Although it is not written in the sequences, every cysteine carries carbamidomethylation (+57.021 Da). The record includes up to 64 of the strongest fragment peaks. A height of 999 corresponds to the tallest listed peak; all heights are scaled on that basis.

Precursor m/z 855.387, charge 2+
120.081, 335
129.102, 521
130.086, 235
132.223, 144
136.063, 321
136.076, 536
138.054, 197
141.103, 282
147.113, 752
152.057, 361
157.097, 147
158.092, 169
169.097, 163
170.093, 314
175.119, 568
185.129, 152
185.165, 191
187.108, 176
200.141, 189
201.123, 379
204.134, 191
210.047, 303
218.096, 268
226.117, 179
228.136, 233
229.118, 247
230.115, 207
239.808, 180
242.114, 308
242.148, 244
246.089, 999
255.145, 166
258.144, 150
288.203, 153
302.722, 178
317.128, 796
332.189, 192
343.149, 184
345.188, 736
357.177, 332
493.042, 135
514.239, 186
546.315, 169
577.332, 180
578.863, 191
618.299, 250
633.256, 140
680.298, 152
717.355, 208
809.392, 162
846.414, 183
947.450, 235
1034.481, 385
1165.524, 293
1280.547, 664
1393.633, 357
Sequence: NMAIDMSTEVSNQNR
Confidence in the match: near certain
Competing matches: -
Calculated monoisotopic mass: 1708.7509 Da; Bonds covered: 10 of 14; Taxon: Caenorhabditis elegans; Neutral mass: 1708.759 Da
Peak assignments: 158.092: y1-NH3, 175.119: y1, 218.096: a2, 246.089: b2, 317.128: b3, 514.239: y4-NH3, 618.299: y5, 717.355: y6, 846.414: y7, 947.450: y8, 1034.481: y9, 1165.524: y10, 1280.547: y11, 1393.633: y12

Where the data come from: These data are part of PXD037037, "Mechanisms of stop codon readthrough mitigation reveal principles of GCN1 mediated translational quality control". The study's record names Caenorhabditis elegans and Homo sapiens. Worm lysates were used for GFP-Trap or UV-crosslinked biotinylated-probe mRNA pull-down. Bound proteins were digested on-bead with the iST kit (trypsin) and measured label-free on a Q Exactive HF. The peptides result from digestion with trypsin. Data were collected with HCD fragmentation on Q Exactive HF.